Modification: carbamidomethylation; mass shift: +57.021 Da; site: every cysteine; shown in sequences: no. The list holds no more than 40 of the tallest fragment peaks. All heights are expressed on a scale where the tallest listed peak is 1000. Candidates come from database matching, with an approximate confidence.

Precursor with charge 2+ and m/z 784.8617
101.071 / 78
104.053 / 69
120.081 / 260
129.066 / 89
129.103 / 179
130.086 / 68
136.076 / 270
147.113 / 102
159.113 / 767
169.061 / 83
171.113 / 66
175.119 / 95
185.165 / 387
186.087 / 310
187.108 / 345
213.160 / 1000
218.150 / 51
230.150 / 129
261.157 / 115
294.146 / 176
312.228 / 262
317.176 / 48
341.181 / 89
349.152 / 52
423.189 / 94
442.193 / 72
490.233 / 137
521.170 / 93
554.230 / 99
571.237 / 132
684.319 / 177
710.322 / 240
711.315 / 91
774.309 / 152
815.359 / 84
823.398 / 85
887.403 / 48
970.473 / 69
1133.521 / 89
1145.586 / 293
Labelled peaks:
| m/z | ion |
|---|---|
| 147.113 | y1+ |
| 294.146 | y2+ |
| 423.189 | y3+ |
| 554.230 | y4+ |
| 774.309 | y6+ |
| 887.403 | y7+ |
| 187.108 | b2+ |
| 129.103 | y1-H2O+ |
| 130.086 | y1-NH3+ |
| 230.150 | y2-CH4SO+ |
| 490.233 | y4-CH4SO+ |
| 823.398 | y7-CH4SO+ |
| 970.473 | y8-CH4SO+ |
| 159.113 | a2+ |
| 349.152 | int GQY |
| 101.071 | Imm-Q |
| 104.053 | Imm-M |
| 120.081 | Imm-F |
| 136.076 | Imm-Y |
Putative peptide: SVGQYFIGYMEM[Oxidation]K
Certainty: 0.99
Theoretical neutral mass: 1567.7051 Da | Bond coverage: 7 of 12

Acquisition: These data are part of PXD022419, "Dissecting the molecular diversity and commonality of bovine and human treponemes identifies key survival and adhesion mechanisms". Peptides were produced with trypsin as the protease. Note that the instrument was Q Exactive.